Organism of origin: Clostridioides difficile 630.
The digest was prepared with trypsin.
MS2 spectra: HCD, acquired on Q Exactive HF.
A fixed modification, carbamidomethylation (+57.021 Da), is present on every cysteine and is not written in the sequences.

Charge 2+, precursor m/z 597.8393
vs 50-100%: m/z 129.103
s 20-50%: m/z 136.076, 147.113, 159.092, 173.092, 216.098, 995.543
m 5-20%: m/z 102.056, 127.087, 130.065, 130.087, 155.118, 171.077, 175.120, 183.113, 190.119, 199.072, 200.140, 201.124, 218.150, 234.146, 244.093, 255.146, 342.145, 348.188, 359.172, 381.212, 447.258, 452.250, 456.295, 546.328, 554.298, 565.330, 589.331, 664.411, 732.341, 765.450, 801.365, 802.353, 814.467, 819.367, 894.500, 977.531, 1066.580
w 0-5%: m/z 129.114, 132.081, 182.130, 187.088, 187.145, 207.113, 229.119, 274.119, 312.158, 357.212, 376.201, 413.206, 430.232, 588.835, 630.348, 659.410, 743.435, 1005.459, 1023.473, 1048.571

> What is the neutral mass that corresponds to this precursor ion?
It comes to 1193.664 Da, via (m/z − 1.00728) × 2.

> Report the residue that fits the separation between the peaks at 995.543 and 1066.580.
The difference is 71.037, which corresponds to alanine (A), residue mass 71.037.

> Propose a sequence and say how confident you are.
KATETVLAYAK 99%

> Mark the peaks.
147.113 -> y1; 218.150 -> y2; 381.212 -> y3; 452.250 -> y4; 565.330 -> y5; 664.411 -> y6; 765.450 -> y7; 894.500 -> y8; 995.543 -> y9; 1066.580 -> y10; 200.140 -> b2; 430.232 -> b4; 630.348 -> b6; 743.435 -> b7; 814.467 -> b8; 977.531 -> b9; 1048.571 -> b10; 129.103 -> y1-H2O; 130.087 -> y1-NH3; 201.124 -> y2-NH3; 182.130 -> b2-H2O; 183.113 -> b2-NH3; 413.206 -> b4-NH3; 588.835 -> p-H2O++; 589.331 -> p-NH3++; 447.258 -> internal VLAY; 102.056 -> immonium E; 136.076 -> immonium Y